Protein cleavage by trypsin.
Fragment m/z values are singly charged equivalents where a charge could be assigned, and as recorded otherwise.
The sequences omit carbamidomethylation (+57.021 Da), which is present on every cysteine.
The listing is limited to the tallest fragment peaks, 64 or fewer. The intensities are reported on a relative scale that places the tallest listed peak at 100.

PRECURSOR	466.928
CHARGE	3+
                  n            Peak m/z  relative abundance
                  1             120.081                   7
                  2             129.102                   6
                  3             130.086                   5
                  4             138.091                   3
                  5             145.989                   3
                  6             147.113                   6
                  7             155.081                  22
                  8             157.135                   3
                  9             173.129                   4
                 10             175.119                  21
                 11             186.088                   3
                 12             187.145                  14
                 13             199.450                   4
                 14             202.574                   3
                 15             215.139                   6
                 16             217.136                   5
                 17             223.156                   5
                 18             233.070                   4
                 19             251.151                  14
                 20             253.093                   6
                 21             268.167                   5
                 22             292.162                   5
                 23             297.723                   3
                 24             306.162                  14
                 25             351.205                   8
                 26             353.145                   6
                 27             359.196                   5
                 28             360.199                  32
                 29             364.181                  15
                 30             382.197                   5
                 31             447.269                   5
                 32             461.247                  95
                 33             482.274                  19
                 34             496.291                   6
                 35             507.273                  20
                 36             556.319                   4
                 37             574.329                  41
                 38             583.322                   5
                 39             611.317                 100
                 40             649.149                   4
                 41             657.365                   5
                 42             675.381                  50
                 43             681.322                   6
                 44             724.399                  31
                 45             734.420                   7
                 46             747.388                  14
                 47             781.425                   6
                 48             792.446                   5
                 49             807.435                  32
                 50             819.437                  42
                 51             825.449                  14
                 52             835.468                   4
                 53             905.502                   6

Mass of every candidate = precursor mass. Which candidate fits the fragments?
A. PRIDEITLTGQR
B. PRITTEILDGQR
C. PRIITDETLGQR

Answer: A
Totals of matched b and y ions: 10 for A, 3 for B and 4 for C.

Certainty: 0.99
Assignments: [(611.317, "b5"), (461.247, "y4"), (675.381, "y6"), (574.329, "y5"), (807.435, "b7-H2O"), (360.199, "y3"), (724.399, "b6"), (175.119, "y1"), (482.274, "b4"), (306.162, "b5++"), (825.449, "b7"), (187.145, "int(IT-CO)"), (215.139, "int(IT)"), (583.322, "a5"), (657.365, "y6-H2O"), (556.319, "y5-H2O"), (186.088, "int(GQ)")]